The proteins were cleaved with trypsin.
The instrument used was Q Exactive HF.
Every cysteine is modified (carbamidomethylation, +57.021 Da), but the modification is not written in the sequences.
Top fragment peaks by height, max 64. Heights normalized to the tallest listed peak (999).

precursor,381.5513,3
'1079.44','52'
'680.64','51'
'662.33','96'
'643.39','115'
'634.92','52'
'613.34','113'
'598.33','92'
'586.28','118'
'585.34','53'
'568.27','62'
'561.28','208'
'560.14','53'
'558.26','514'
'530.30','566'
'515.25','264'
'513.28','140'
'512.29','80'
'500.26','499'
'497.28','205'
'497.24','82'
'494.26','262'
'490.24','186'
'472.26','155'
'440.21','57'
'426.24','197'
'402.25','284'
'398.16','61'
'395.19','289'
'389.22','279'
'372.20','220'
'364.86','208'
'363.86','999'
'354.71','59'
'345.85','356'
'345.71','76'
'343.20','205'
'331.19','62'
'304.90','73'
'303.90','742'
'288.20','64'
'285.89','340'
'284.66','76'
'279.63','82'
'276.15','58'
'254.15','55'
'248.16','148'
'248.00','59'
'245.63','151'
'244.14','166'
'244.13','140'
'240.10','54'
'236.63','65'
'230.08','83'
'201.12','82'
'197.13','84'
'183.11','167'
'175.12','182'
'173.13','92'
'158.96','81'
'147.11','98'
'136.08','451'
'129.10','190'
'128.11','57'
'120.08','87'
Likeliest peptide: RSQQLQNLR
Assignment confidence: 99%
Chemical formula: C46H83N19O15
Share of listed intensity explained: 23%
Bond coverage: 7 of 8
Neutral mass: 1141.632 Da
Fragment matches: {"y4+": 530.30, "b4+": 500.26, "y3+": 402.25, "b3+": 372.20, "y1+": 175.12, "b2+": 244.14, "a4+": 472.26, "y4-NH3+": 513.28, "y5+": 643.39, "b5+": 613.34, "y4-H2O+": 512.29, "y2+": 288.20, "a5+": 585.34}